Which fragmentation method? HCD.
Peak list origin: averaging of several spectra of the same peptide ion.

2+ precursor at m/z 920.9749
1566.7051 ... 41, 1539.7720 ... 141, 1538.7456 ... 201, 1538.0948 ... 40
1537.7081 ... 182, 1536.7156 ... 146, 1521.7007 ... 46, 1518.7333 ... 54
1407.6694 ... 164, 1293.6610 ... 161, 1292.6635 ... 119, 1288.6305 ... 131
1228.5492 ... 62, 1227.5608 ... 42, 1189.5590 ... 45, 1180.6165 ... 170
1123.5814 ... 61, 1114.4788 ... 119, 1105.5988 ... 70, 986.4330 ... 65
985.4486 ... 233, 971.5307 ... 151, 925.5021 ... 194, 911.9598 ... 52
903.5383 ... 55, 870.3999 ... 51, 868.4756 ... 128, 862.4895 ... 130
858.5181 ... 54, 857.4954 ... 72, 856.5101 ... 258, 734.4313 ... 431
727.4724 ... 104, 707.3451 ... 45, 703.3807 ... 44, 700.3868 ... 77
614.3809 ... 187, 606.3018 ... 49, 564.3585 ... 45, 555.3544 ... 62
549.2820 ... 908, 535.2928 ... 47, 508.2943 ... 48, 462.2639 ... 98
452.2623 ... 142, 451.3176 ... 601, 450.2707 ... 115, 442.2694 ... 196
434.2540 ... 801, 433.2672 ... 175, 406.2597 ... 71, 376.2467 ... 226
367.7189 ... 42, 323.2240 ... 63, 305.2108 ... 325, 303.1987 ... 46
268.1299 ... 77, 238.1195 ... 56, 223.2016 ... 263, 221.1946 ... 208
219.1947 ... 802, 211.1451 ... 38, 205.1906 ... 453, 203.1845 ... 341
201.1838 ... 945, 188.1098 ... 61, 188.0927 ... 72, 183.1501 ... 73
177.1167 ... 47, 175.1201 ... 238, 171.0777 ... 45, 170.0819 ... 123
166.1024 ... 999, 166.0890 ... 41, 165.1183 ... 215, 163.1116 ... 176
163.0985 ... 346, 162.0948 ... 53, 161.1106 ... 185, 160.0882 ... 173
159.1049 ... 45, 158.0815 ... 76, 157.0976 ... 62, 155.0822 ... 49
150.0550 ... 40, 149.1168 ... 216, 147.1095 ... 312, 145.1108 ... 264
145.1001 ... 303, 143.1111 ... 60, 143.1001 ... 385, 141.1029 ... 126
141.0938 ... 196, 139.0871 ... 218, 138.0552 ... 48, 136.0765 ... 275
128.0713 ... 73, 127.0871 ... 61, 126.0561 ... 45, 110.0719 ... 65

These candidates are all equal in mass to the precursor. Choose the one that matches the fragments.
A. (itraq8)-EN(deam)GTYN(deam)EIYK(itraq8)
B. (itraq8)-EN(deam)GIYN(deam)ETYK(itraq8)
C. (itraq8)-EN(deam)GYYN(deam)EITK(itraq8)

It's A: (itraq8)-EN(deam)GTYN(deam)EIYK(itraq8).

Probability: 99%
Annotation: 136.0765: Y immonium | 305.2108: whole tag | 406.2597: a1 | 434.2540: b1 | 451.3176: y1 | 549.2820: b2 | 606.3018: b3 | 614.3809: y2 | 707.3451: b4 | 727.4724: y3 | 856.5101: y4 | 870.3999: b5 | 911.9598: p-H2O++ | 971.5307: y5 | 985.4486: b6 | 1114.4788: b7 | 1227.5608: b8 | 1228.5492: b8 M+1 | 1292.6635: y8 | 1293.6610: y8 M+1 | 1407.6694: y9